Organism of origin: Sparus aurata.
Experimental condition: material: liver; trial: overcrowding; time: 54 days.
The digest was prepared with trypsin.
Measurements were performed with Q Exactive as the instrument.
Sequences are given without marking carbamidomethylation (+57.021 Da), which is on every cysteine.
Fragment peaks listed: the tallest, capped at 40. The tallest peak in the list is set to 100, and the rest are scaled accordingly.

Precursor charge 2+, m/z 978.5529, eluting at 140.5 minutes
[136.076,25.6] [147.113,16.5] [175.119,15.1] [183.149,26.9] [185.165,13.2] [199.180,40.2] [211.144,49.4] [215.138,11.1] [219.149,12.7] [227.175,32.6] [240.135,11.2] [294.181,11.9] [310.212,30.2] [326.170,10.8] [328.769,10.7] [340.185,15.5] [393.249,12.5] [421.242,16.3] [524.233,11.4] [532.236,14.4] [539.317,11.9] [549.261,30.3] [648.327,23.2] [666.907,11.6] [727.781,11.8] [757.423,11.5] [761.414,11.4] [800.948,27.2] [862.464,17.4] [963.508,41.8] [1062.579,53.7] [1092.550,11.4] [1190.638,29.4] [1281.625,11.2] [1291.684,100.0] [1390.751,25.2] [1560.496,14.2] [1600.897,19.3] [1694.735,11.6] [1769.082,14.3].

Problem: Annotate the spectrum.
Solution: y1 at 147.113, y5 at 549.261, y6 at 648.327, y7 at 761.414, y8 at 862.464, y9 at 963.508, y10 at 1062.579, y11 at 1190.638, y12 at 1291.684, y13 at 1390.751, y15 at 1600.897, y15^2 at 800.948, b2 at 227.175, y5-17 at 532.236, a2 at 199.180, int PL-28 at 183.149, int PL at 211.144, int TL at 215.138, int PLV at 310.212, int LEP at 340.185, int PLVTQ at 539.317

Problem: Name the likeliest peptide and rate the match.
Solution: LLEPLVTQVTTLVNSSNK
Posterior probability: 99%
Next best: none

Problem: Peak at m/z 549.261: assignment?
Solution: The ion at m/z 549.261 is y5, corresponding to the last 5 residues (NSSNK), charge 1+.

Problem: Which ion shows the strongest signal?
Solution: The peak at m/z 1291.684 is y12: the last 12 residues (TQVTTLVNSSNK), charge 1+.

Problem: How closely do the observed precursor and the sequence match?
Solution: The expected m/z is 978.5542, making the error -1.4 ppm.

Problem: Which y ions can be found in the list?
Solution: y1, y5, y6, y7, y8, y9, y10, y11, y12, y13 and y15.